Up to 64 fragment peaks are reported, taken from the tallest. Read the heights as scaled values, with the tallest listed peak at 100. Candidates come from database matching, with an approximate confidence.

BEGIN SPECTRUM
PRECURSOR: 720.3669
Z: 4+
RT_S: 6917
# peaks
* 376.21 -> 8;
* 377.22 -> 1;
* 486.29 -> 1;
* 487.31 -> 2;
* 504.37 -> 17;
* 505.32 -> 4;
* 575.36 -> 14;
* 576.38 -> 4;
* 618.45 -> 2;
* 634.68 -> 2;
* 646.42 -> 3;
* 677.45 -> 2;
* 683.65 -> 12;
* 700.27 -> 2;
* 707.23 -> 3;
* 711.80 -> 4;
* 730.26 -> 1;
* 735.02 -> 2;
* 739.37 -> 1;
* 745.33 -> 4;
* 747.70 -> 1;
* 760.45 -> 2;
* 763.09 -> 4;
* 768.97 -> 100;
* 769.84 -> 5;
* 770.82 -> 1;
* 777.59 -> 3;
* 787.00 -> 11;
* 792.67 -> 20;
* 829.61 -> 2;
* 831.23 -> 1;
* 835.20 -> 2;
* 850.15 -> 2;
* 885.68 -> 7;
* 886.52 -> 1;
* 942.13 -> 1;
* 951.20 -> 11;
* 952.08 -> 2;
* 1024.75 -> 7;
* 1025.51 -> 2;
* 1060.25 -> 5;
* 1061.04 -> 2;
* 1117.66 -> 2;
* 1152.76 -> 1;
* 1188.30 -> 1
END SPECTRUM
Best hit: [TMT6plex]-ILQEYVEHQVDDAMM[Oxidation]ANAAQK[TMT6plex]
Conf.: likely
Next best: [TMT6plex]-ILQEYVEHQVDDAM[Oxidation]MANAAQK[TMT6plex], long shot
Protein match: Asparagine synthetase [glutamine-hydrolyzing] (ASNS, P08243); Organism: Homo sapiens; Measured neutral mass: 2877.438 Da
Explained peaks under the best match: 768.97 b18³⁺; 792.67 b11²⁺; 504.37 y2; 575.36 y3; 951.20 b14²⁺; 376.21 y1; 885.68 b13²⁺; 1024.75 b15²⁺; 1060.25 b16²⁺; 505.32 y2 isotope; 576.38 y3 isotope; 646.42 y4; 850.15 b12²⁺; 735.02 b10²⁺; 377.22 y1 isotope

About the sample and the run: Sample species: Homo sapiens. The sample: fraction: 5. Proteins were digested with trypsin. Spectra from Orbitrap Fusion Lumos, fragmentation method CID. Low-resolution MS/MS; allow 0.5 m/z on fragment masses.